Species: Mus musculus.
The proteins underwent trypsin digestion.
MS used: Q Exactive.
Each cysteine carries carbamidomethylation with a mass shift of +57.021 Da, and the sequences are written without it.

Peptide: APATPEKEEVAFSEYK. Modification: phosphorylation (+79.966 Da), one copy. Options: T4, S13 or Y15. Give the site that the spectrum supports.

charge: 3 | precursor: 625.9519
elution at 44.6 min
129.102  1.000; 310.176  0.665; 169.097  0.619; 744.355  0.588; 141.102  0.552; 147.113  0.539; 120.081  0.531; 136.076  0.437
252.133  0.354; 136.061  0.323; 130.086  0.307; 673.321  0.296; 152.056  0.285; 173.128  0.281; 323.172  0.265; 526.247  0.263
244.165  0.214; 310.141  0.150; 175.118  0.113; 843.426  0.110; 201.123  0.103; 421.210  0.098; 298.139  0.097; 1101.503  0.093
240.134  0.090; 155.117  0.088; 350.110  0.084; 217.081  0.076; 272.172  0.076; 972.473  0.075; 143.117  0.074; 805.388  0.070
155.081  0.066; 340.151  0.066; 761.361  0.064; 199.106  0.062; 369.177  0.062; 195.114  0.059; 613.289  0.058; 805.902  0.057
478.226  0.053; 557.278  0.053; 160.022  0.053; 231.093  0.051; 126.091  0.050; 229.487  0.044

ion(s): y4 at 526.247, y5 at 673.321 and y6 at 744.355 | fits: T4 | does not fit: S13. It is T4, and not Y15, that fits y2 at 310.176, y5 at 673.321 and y6 at 744.355. It sits on T4: APAT[+79.9663]PEKEEVAFSEYK.

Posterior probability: 99%
Annotated peaks:
ion	m/z
y1 +K	147.113
y2 +Y	310.176
y4 +SE	526.247
y5 +F	673.321
y6 +A	744.355
y7 +V	843.426
y8 +E	972.473
y9 +E	1101.503
b2 +AP	169.097
b3 +A	240.134
y1-H2O	129.102
y1-NH3	130.086
y3-H2O	421.210
y8-NH3++	478.226
y14-H3PO4++	805.388
b4-H3PO4	323.172
a2	141.102
SE internal	217.081
PAT[+79.9663] internal	350.110
immonium F	120.081
immonium Y	136.076